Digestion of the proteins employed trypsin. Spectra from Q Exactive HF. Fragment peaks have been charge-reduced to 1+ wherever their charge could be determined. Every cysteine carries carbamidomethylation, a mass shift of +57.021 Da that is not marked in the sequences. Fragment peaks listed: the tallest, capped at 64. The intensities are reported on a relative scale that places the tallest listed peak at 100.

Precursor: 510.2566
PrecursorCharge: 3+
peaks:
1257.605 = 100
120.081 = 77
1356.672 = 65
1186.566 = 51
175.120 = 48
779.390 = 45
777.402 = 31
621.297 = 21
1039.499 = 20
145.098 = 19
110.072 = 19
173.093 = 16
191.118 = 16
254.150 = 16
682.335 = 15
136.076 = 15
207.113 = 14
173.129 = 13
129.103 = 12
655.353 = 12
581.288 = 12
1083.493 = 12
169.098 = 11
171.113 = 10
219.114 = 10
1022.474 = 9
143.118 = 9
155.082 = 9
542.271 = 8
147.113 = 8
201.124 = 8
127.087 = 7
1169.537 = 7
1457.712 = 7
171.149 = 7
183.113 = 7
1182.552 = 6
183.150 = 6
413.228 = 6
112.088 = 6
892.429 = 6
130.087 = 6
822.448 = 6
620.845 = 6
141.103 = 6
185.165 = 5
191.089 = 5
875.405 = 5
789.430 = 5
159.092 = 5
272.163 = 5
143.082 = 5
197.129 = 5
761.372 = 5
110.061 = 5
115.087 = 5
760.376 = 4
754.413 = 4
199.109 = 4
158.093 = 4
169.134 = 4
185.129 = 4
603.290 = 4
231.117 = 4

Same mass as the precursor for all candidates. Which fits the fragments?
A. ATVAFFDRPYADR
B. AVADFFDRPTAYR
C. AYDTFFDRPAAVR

A
Matched b and y ions: 11 for A, 3 for B and 2 for C.

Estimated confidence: 99%
Peak labels: imm. R-NH3 112.088 | imm. F 120.081 | imm. Y 136.076 | int(VA-CO) 143.118 | a2 145.098 | b2-H2O 155.082 | y1-NH3 158.093 | int(VA) 171.113 | b2 173.093 | int(TV-CO) 173.129 | y1 175.120 | int(TV-H2O) 183.113 | int(AF-CO) 191.118 | int(TV) 201.124 | int(AF) 219.114 | b3-H2O 254.150 | b3 272.163 | y5-H2O 603.290 | y5 621.297 | y6-NH3 760.376 | y6 777.402 | y7-NH3 875.405 | y7 892.429 | y8-NH3 1022.474 | y8 1039.499 | y9-NH3 1169.537 | y9 1186.566 | y10 1257.605 | y11 1356.672 | y12 1457.712